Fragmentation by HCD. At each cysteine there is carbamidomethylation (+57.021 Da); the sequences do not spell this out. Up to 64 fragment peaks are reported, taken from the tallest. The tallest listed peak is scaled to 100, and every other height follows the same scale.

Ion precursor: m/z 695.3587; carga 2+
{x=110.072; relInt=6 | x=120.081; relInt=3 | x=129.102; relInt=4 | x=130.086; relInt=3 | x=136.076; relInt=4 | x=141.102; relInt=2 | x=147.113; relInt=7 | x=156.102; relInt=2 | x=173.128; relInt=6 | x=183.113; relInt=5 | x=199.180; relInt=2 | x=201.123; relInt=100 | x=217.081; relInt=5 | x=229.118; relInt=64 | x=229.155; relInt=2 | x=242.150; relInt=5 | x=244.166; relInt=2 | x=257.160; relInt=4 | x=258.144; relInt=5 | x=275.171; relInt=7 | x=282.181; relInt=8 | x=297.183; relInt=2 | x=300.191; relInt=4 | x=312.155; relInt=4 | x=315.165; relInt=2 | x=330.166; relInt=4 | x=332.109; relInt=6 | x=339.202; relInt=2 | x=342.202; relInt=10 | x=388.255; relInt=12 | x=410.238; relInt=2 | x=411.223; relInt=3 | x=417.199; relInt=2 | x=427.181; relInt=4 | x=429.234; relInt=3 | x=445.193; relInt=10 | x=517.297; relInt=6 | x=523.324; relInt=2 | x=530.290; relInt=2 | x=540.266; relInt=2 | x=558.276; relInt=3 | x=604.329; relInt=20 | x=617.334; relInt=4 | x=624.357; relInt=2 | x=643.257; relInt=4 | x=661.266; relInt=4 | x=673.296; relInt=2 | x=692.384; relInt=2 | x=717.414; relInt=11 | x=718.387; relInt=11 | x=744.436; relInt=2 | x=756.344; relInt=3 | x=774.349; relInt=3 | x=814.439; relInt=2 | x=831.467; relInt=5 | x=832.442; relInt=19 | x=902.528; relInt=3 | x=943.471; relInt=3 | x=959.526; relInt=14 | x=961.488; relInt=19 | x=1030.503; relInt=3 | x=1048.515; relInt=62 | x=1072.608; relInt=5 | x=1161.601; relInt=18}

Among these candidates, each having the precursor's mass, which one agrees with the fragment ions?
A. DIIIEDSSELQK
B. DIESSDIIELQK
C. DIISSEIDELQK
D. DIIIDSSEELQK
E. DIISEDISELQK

E (DIISEDISELQK). b and y ions matched in the spectrum: 9 for A, 7 for B, 10 for C, 8 for D and 14 for E.

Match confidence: 0.99
Peak assignments:
129.102  y1-H2O+
130.086  y1-NH3+
147.113  y1+
201.123  a2+
217.081  int(SE)
229.118  b2+
242.150  int(LQ)
257.160  y2-H2O+
258.144  y2-NH3+
275.171  y2+
312.155  int(ISE-H2O)
330.166  int(ISE)
332.109  int(SED)
342.202  b3+
388.255  y3+
411.223  b4-H2O+
429.234  b4+
445.193  int(ISED)
517.297  y4+
540.266  b5-H2O+
558.276  b5+
604.329  y5+
717.414  y6+
832.442  y7+
943.471  y8-H2O+
961.488  y8+
1030.503  y9-H2O+
1048.515  y9+
1161.601  y10+